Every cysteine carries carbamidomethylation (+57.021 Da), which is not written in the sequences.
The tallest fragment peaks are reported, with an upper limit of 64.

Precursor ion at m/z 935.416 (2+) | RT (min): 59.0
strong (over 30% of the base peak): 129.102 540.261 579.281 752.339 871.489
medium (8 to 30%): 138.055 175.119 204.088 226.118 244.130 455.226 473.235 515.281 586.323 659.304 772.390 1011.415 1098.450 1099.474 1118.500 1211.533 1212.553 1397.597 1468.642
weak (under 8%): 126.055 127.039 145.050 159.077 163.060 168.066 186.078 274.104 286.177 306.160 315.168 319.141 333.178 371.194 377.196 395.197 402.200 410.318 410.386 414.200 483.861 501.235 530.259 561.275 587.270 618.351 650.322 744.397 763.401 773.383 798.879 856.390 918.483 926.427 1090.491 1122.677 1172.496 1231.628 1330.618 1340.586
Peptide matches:
* SADKAGELSGSDPDYAMR | firm, 99%
Molecular formula: C76H120N22O31S
Calculated monoisotopic mass: 1868.8211 Da
Matched intensity: 51%
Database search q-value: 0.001
Specificity: one end was not made by the enzyme
Order not fixed by the main ion series: S1-A2, G10-D12, P13-D14
What each peak is: 752.339 [y6], 540.261 [y4], 1098.450 [y10], 1397.597 [y13], 1468.642 [y14], 1211.533 [y11], 473.235 [b5], 455.226 [b5-H2O], 244.130 [internal DK], 1011.415 [y9], 175.119 [y1], 1118.500 [b12], 659.304 [b7], 772.390 [b8], 402.200 [b4], 159.077 [b2], 274.104 [b3], 530.259 [b6], 798.879 [y15++], 926.427 [parent-H2O++], 856.390 [y16++], 315.168 [internal ADK], 1340.586 [y12], 377.196 [y3], 306.160 [y2], 371.194 [internal AGEL]

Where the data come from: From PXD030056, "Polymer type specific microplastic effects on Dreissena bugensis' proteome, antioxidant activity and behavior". Sampled organism(s): Dreissena rostriformis bugensis. Sample details: material: digestive gland. Protein cleavage by trypsin. Analysis was carried out on Q Exactive HF-X.